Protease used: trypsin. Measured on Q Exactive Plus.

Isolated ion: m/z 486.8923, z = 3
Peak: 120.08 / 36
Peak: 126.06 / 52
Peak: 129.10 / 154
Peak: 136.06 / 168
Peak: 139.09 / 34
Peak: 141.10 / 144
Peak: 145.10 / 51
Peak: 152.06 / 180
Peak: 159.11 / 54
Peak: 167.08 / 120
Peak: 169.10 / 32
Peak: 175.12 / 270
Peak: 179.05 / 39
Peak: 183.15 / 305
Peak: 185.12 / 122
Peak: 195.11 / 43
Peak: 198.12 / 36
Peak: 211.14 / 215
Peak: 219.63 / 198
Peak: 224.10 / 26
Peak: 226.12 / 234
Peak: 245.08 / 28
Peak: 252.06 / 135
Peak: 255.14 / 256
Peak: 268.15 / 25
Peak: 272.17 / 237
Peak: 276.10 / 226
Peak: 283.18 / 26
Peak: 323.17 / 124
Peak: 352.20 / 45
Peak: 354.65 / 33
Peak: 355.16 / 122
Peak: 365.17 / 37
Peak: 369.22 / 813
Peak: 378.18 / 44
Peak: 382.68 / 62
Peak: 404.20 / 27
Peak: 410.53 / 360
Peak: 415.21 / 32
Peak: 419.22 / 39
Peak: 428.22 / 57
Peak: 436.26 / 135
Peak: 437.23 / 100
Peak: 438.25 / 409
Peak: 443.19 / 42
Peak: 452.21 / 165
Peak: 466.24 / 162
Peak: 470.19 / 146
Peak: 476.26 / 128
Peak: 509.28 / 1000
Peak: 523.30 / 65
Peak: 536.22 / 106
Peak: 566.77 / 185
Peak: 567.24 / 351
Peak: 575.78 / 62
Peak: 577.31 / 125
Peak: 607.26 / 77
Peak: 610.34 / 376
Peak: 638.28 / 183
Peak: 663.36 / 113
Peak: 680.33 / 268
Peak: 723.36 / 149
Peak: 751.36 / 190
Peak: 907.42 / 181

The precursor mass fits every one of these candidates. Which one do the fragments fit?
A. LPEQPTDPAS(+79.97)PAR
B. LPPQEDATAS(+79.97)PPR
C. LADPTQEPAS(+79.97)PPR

B, i.e. LPPQEDATAS(+79.97)PPR.

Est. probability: 0.99
Interpreted peaks: [(175.12, "y1"), (183.15, "a2"), (185.12, "y3^2"), (195.11, "int. PP"), (198.12, "int. PQ-CO"), (211.14, "b2"), (219.63, "y4-H3PO4^2"), (226.12, "int. PQ"), (245.08, "int. ED"), (255.14, "y2-NH3"), (272.17, "y2"), (323.17, "int. PPQ"), (352.20, "y3-NH3"), (354.65, "y6^2"), (355.16, "int. PQE"), (369.22, "y3"), (436.26, "b4"), (438.25, "y4-H3PO4"), (452.21, "int. PPQE"), (470.19, "int. PQED"), (509.28, "y5-H3PO4"), (536.22, "y4"), (567.24, "y10-H2O^2"), (575.78, "y11-H3PO4^2"), (607.26, "y5"), (610.34, "y6-H3PO4"), (638.28, "int. PPQEDA"), (680.33, "b6"), (723.36, "a7"), (751.36, "b7")]